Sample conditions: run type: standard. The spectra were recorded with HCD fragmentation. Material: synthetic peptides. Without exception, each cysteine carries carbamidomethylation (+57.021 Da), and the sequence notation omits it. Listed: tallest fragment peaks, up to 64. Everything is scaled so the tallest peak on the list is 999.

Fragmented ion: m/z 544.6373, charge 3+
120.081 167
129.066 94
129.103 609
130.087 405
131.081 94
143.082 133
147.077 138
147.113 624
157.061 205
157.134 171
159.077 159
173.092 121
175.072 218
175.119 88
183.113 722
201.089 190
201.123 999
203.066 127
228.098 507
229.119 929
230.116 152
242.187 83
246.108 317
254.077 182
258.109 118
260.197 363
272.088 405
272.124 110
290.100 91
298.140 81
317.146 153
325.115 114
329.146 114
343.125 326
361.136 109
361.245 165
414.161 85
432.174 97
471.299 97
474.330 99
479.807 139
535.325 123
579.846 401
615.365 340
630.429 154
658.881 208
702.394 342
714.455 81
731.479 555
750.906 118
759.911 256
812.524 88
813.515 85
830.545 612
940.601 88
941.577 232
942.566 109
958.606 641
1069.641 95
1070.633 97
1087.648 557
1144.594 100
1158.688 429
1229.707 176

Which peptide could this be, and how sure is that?
- LDSSAAEQVTRLTLK (99%)

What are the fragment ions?
y1-H2O 129.103
y1-NH3 130.087
internal SA-CO 131.081
internal AA 143.082
internal SS-CO 147.077
y1 147.113
internal SS-H2O 157.061
internal SA 159.077
internal SS 175.072
a2 201.123
internal DS 203.066
internal SSA-H2O 228.098
b2 229.119
internal SAA 230.116
y2-H2O 242.187
internal SSA 246.108
internal EQ 258.109
y2 260.197
internal DSS-H2O 272.088
internal AAE 272.124
internal DSS 290.100
b3-H2O 298.140
internal SSAA 317.146
internal AEQ 329.146
internal DSSA 361.136
y3 361.245
y4 474.330
y8^2+ 479.807
y9-H2O^2+ 535.325
y10^2+ 579.846
y11^2+ 615.365
y5 630.429
y12^2+ 658.881
y13^2+ 702.394
y6-NH3 714.455
y6 731.479
y14-H2O^2+ 750.906
y14^2+ 759.911
y7-NH3 813.515
y7 830.545
y8-H2O 940.601
y8-NH3 941.577
y8 958.606
y9-H2O 1069.641
y9 1087.648
y10 1158.688

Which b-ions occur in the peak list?
b2.

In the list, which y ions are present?
y1, y2, y3, y4, y5, y6, y7, y8, y9, y10, y11, y12, y13 and y14.

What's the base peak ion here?
Ion: a2. m/z: 201.123. Corresponds to the first 2 residues (LD), charge 1+, minus CO.